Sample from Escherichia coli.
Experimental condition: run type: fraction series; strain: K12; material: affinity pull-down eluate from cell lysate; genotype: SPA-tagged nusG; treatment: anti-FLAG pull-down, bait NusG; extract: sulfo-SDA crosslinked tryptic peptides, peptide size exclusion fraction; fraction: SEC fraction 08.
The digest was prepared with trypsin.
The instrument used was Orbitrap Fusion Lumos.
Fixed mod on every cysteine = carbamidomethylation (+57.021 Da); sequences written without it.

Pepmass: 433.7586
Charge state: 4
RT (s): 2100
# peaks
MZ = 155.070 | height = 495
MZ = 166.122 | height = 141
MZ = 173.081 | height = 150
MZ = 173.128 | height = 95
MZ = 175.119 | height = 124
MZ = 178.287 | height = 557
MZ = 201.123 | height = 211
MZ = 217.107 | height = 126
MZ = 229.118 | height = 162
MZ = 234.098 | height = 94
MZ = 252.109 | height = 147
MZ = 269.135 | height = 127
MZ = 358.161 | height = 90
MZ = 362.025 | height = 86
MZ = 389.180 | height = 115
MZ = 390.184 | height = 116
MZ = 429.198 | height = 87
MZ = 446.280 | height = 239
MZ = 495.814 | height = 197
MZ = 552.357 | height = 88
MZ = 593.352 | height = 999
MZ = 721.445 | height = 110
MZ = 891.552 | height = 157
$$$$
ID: VEEAISLVGLKPLAHR
Conf.: 99%
Other candidates: -
Chemical formula: C78H134N22O22 | Matched intensity: 52% | Bond coverage: 9 of 15 | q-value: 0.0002 | Neutral mass: 1731.005 Da | Residues whose order the peaks leave open: V1-E2, I5-S6, G9-L10, P12-H15
Peak assignments: 175.119 is y1 | 593.352 is y5 | 721.445 is y6 | 891.552 is y8 | 446.280 is y8++ | 495.814 is y9++ | 552.357 is y10++ | 229.118 is b2 | 358.161 is b3 | 429.198 is b4 | 201.123 is a2